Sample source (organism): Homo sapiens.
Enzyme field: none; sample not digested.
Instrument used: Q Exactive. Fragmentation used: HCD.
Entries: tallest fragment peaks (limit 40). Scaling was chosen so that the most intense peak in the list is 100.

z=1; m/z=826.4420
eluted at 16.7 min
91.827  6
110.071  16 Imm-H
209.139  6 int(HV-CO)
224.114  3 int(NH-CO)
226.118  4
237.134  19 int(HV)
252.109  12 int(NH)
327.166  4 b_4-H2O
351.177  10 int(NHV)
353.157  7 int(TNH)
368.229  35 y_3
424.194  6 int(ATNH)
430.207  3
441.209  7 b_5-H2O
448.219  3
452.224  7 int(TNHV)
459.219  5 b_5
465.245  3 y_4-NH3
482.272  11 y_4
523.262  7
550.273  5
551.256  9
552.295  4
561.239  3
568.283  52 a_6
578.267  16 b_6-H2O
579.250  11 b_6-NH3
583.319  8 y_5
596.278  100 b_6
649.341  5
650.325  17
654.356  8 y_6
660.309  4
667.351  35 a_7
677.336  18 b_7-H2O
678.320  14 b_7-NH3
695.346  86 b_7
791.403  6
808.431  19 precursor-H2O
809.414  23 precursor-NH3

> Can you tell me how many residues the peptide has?
Length: 8 residues.

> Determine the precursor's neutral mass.
Neutral mass = 1 × (m/z − 1.00728) = 825.435 Da.

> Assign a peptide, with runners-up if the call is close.
ATATNHVL, probability 99%

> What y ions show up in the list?
y3, y4, y5 and y6.

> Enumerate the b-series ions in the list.
b5, b6 and b7.

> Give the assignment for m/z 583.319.
mz=583.319; ion=y_5; description=the last 5 residues (TNHVL), charge 1+

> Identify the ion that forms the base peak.
The ion observed at m/z 596.278 is b_6. It represents the first 6 residues (ATATNH), charge 1+.